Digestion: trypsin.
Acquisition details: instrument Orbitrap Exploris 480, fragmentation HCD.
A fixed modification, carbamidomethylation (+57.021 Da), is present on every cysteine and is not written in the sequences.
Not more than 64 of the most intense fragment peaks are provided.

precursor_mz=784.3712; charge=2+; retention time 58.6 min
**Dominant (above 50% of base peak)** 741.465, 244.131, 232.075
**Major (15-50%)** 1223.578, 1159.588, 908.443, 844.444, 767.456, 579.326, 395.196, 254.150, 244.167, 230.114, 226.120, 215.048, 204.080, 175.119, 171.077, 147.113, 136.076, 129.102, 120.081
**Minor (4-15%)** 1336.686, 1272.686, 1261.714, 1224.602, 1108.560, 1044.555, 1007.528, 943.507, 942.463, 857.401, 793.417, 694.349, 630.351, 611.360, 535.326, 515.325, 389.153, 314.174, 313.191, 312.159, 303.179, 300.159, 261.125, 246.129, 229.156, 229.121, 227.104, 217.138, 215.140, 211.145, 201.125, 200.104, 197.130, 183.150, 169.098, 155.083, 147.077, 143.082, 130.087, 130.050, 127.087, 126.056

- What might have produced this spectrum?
  ACIDTVDVDAIM[Oxidation]TK (0.99)

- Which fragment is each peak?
  232.075: b2; 129.102: y1-H2O; 908.443: y8; 1223.578: y11; 395.196: y3; 204.080: a2; 844.444: y8-CH4SO; 147.113: y1; 579.326: y5; 1159.588: y11-CH4SO; 694.349: y6; 1007.528: y9; 314.174: internal-VDV; 1336.686: y12; 1044.555: y10-CH4SO; 389.153: internal-CID; 793.417: y7; 1108.560: y10; 300.159: internal-DAI; 630.351: y6-CH4SO; 130.087: y1-NH3

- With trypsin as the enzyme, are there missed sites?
  Count: 0.

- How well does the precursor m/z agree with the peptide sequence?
  The error is +0.6 ppm, given a calculated m/z of 784.3707.

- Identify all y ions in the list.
  y1, y3, y5, y6, y7, y8, y9, y10, y11 and y12.